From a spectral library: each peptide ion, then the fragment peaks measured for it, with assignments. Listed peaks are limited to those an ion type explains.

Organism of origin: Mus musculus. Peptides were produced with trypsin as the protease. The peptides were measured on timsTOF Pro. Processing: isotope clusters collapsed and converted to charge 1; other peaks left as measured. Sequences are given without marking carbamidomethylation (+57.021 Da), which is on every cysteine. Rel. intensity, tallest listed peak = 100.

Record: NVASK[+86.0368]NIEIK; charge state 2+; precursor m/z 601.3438
285.156	3	b3+
494.789	3	y8++
544.321	6	y9++
616.365	8	y5+
796.413	1	b7-NH3+
813.459	2	b7+
830.501	6	y6+
917.537	25	y7+
970.563	4	y8-H2O+
988.570	57	y8+
1055.568	3	b9+
1087.627	2	y9+
1201.687	100	parent+
Match probability: 0.90

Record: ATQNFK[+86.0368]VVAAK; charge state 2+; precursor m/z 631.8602
289.187	19	y3+
388.254	7	y4+
487.318	8	y5+
537.305	11	y9-NH3++
545.822	57	y9++
701.456	79	y6+
758.381	6	b6-H2O+
759.370	11	b6-NH3+
776.393	5	b6+
962.564	52	y8+
1045.566	14	b9+
1262.708	100	parent+
Match probability: 0.90

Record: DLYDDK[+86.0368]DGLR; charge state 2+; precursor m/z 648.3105
201.121	2	a2+
229.118	2	b2+
329.179	3	y5-NH3++
345.224	3	y3+
392.179	4	b3+
460.254	7	y4+
489.197	3	b4-H2O+
590.807	2	y9++
622.239	4	b5+
639.311	7	parent-H2O++
674.383	13	y5+
789.408	30	y6+
836.364	2	b6+
904.436	83	y7+
951.389	3	b7+
1049.485	10	y8-H2O+
1067.503	100	y8+
1295.615	67	parent+
Match probability: 0.90

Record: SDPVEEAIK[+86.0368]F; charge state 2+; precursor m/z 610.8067
300.118	4	b3+
326.172	5	int PVE
362.208	9	y2-H2O+
380.219	50	y2+
399.191	13	b4+
455.212	13	int PVEE
509.777	4	y8++
526.254	6	int PVEEA
528.225	5	b5+
528.266	17	b9++
528.301	7	int EAIK[+86.0368]
564.340	30	y4+
639.337	30	int PVEEAI
657.276	22	b6+
693.382	17	y5+
728.311	44	b7+
813.396	5	a8+
822.429	17	y6+
823.377	5	b8-H2O+
841.393	100	b8+
1018.549	6	y8+
1037.523	5	b9-H2O+
1055.527	56	b9+
Match probability: 0.90